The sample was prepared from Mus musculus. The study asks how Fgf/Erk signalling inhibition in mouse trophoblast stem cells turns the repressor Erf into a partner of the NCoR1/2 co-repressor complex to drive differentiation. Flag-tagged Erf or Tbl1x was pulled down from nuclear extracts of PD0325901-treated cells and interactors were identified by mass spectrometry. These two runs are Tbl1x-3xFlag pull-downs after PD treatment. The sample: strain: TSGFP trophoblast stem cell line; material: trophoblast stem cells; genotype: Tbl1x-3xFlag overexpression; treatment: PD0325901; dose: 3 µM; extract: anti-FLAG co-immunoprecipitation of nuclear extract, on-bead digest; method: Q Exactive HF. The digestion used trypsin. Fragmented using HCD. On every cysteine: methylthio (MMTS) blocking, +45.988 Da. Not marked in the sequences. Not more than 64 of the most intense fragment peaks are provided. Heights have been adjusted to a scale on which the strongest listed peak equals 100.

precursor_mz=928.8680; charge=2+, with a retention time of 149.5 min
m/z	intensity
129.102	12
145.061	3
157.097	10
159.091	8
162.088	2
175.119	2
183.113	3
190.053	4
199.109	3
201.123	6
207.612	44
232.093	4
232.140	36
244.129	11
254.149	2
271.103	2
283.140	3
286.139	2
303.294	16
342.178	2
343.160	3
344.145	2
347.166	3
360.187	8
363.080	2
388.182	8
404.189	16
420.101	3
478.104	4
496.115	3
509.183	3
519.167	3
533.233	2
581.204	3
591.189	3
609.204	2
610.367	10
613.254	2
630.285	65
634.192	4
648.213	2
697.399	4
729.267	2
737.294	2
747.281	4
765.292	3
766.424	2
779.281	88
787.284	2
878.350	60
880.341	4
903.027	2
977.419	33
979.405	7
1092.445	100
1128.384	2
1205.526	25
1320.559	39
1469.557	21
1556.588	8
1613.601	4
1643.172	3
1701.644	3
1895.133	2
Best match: GVSGSCN[Deamidated]IDVVCPEGDGR (0.99)
PTMs: deamidation on N7
Elemental formula: C71H117N21O29S4
Calculated monoisotopic mass: 1855.7209 Da
Precursor error: +0.3 ppm
Explained intensity: 78%
Cleavages seen: 16 of 17
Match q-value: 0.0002
Measured neutral mass: 1855.721 Da
Residues the ladder does not order: G1-V2
Peak annotations:
129.102	12	a2
145.061	3	internal SG
157.097	10	b2
159.091	8	n/a
162.088	2	n/a
175.119	2	y1
183.113	3	n/a
190.053	4	n/a
199.109	3	n/a
201.123	6	n/a
207.612	44	n/a
232.093	4	internal SGS
232.140	36	y2
244.129	11	b3
254.149	2	n/a
271.103	2	n/a
283.140	3	b4-H2O
286.139	2	n/a
303.294	16	n/a
342.178	2	n/a
343.160	3	n/a
344.145	2	internal N[Deamidated]ID
347.166	3	y3
360.187	8	a5
363.080	2	n/a
388.182	8	b5
404.189	16	y4
420.101	3	n/a
478.104	4	n/a
496.115	3	n/a
509.183	3	n/a
519.167	3	b6-H2O
533.233	2	y5
581.204	3	n/a
591.189	3	n/a
609.204	2	n/a
610.367	10	n/a
613.254	2	y6-NH3
630.285	65	y6
634.192	4	b7-H2O
648.213	2	n/a
697.399	4	n/a
729.267	2	n/a
737.294	2	a8
747.281	4	b8-H2O
765.292	3	b8
766.424	2	n/a
779.281	88	y7
787.284	2	n/a
878.350	60	y8
880.341	4	n/a
903.027	2	n/a
977.419	33	y9
979.405	7	n/a
1092.445	100	y10
1128.384	2	n/a
1205.526	25	y11
1320.559	39	y12
1469.557	21	y13
1556.588	8	y14
1613.601	4	y15
1643.172	3	n/a
1701.644	3	n/a
1895.133	2	n/a